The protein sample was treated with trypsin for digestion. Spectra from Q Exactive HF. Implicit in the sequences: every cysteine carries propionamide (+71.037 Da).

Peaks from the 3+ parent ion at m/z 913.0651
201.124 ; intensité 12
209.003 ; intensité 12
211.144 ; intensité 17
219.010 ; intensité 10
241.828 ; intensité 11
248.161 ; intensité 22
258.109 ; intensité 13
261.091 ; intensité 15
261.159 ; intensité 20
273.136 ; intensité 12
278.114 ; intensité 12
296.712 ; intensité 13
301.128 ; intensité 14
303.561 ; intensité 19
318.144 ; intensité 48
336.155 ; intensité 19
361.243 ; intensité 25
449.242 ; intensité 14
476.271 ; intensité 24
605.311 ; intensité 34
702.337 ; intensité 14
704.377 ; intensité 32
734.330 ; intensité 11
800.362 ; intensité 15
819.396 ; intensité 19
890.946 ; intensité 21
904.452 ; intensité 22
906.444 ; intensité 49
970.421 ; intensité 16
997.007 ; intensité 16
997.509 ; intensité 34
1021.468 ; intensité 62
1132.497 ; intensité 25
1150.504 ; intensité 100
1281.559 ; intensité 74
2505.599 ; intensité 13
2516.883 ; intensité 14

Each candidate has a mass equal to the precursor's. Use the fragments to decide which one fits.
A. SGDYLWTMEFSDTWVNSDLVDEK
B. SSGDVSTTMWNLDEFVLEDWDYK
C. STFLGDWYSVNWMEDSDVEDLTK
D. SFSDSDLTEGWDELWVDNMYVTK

The peptide is STFLGDWYSVNWMEDSDVEDLTK (C).

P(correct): 90%
Peaks accounted for: y(2) = 248.161; int. ME = 261.091; int. FL = 261.159; int. NW-28 = 273.136; int. NW = 301.128; b(3)-18 = 318.144; b(3) = 336.155; y(3) = 361.243; b(4) = 449.242; y(4) = 476.271; y(5) = 605.311; y(6) = 704.377; y(12)^2 = 734.330; y(7) = 819.396; y(8) = 906.444; b(8) = 970.421; y(9) = 1021.468; y(10)-18 = 1132.497; y(10) = 1150.504; y(11) = 1281.559